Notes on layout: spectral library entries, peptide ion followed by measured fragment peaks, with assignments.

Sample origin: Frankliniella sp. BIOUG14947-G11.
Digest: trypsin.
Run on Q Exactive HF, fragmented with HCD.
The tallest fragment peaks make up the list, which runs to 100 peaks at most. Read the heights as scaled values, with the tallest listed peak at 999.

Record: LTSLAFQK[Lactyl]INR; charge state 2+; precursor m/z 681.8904
(110.072, 157)
(120.081, 187) (immonium F)
(129.102, 258)
(131.345, 66)
(135.568, 80)
(136.076, 185)
(142.086, 398)
(142.123, 92)
(144.394, 63)
(147.113, 115)
(148.060, 86)
(156.102, 183)
(167.056, 128)
(170.678, 70)
(171.113, 75)
(173.128, 219) (internal SL-CO)
(173.463, 67)
(175.119, 135) (y1)
(183.149, 78)
(187.144, 330) (a2)
(190.555, 59)
(197.128, 160) (b2-H2O)
(200.139, 162)
(201.123, 223) (internal SL)
(215.139, 266) (b2)
(218.773, 65)
(220.248, 64)
(221.084, 124)
(225.043, 276)
(229.117, 63)
(239.095, 349)
(251.150, 74)
(258.670, 72)
(266.150, 116)
(284.160, 478) (b3-H2O)
(288.156, 109)
(289.161, 210) (y2)
(295.103, 67)
(295.150, 67)
(299.061, 202)
(301.010, 168)
(302.171, 89) (b3)
(334.160, 371)
(373.205, 78) (internal TSLA)
(397.245, 89) (b4-H2O)
(402.245, 216) (y3)
(409.887, 66)
(415.255, 69) (b4)
(435.209, 101)
(546.809, 69)
(602.359, 308) (y4)
(603.372, 74)
(686.393, 68)
(730.418, 504) (y5)
(766.202, 88)
(877.489, 999) (y6)
(931.503, 92) (y7-NH3)
(948.524, 955) (y7)
(1061.606, 155) (y8)
(1134.577, 120)
(1135.577, 122)
(1148.638, 624) (y9)
(1249.678, 112) (y10)
Probability correct: 0.90